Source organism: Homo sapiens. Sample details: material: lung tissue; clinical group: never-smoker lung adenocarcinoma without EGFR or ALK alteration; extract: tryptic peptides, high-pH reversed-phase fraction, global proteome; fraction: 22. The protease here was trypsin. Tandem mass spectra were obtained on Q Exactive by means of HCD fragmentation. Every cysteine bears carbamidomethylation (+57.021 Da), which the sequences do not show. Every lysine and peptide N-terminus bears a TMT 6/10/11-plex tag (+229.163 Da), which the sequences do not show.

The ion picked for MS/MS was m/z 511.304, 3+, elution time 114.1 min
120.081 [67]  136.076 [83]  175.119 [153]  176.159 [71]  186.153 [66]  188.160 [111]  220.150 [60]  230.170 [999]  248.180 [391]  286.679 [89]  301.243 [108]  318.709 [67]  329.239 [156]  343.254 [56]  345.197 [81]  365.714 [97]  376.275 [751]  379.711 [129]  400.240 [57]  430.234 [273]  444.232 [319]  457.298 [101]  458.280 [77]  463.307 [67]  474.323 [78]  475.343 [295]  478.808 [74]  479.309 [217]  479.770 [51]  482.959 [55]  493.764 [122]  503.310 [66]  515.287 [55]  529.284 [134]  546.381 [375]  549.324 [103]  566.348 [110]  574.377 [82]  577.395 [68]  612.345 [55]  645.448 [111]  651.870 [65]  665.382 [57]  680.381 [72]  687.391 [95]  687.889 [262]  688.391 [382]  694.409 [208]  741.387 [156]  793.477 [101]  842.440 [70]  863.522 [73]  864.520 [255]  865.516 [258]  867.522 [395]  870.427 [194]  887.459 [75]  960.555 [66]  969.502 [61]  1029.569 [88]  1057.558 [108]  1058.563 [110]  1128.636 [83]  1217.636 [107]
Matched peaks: 376.275 y1 +K; 475.343 y2 +V; 546.381 y3 +A; 645.448 y4 +V; 960.555 y7 +GEE; 286.679 b2^2 +WR; 379.711 b4^2 +GE; 887.459 b5 +E; 444.232 b5^2; 493.764 b6^2 +V; 1057.558 b7 +A; 529.284 b7^2; 612.345 b3-17; 741.387 b4-17; 870.427 b5-17; 969.502 b6-17; 1029.569 a7; 230.170 whole tag; 1058.563 b7 iso1
Call: WRGEEVAVK
Match confidence: 99%
Alternatives: none close
PTMs: only the fixed ones; Formula: C64[13C]8H116N16[15N]2O18; Calculated mass: 1530.8924 Da; Matched intensity: 43%; Bonds covered: 6 of 8; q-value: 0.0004